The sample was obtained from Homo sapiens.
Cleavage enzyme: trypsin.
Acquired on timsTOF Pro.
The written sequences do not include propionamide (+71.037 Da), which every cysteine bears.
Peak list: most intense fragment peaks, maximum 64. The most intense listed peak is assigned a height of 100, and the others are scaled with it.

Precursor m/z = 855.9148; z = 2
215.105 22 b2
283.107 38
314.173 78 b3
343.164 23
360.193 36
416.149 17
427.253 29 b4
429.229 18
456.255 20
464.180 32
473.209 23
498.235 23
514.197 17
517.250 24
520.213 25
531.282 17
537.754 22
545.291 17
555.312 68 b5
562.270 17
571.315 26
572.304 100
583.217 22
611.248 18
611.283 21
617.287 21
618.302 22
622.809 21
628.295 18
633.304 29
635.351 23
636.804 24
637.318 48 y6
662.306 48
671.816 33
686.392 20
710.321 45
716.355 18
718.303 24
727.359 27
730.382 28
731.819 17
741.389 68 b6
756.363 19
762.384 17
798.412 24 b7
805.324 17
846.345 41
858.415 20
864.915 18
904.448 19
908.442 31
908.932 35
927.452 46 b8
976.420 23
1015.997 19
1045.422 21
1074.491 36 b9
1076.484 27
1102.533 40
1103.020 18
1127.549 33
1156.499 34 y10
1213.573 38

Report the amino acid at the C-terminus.
Y (tyrosine).

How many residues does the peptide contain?
Number of residues: 15.

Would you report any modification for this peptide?
Yes (oxidation on M9).

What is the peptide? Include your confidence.
1. DVVLQWGEM(+15.99)PTSVAY | very high, 99%

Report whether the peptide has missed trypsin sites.
The peptide contains none.

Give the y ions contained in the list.
y6 and y10.

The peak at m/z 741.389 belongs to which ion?
The peak at m/z 741.389 belongs to b6, i.e. the first 6 residues (DVVLQW), charge 1+.